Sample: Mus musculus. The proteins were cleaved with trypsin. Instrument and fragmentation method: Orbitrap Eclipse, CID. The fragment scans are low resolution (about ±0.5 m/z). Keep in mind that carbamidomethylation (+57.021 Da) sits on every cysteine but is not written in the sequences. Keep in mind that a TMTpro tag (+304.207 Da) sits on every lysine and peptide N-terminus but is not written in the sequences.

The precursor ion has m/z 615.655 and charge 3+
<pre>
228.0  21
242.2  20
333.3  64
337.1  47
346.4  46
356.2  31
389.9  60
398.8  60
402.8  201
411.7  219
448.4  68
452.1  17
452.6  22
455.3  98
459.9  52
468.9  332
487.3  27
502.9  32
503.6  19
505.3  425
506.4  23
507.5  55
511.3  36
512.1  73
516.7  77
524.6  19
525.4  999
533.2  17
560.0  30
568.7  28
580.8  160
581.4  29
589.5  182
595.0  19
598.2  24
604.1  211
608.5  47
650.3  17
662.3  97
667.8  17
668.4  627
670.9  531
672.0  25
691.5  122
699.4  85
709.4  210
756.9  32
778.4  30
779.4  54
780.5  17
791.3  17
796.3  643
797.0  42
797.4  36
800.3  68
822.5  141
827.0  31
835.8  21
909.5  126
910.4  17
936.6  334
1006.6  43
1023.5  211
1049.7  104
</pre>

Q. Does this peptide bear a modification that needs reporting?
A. No, none to report.

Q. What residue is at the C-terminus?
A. Arginine, symbol R.

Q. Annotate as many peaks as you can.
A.
- 333.3: y3 +SAR
- 448.4: y4 +D
- 505.3: y5 +G
- 668.4: y6 +Y
- 796.3: y7 +Q
- 398.8: y7++
- 909.5: y8 +I
- 455.3: y8++
- 1023.5: y9 +N
- 608.5: b3 +AMT
- 709.4: b4 +T
- 822.5: b5 +L
- 411.7: b5++
- 936.6: b6 +N
- 468.9: b6++
- 1049.7: b7 +I
- 525.4: b7++
- 589.5: b8++ +Q
- 670.9: b9++ +Y
- 699.4: b10++ +G
- 756.9: b11++ +D
- 487.3: y5-H2O
- 778.4: y7-H2O
- 779.4: y7-NH3
- 691.5: b4-H2O
- 827.0: b13-H2O++
- 506.4: y5 isotope
- 780.5: y7-NH3 isotope
- 910.4: y8 isotope

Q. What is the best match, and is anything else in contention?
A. AMTTLNIQYGDSAR (prob. 0.99)

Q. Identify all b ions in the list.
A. b3, b4, b5, b6, b7, b8, b9, b10 and b11.

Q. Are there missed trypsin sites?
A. The peptide contains none.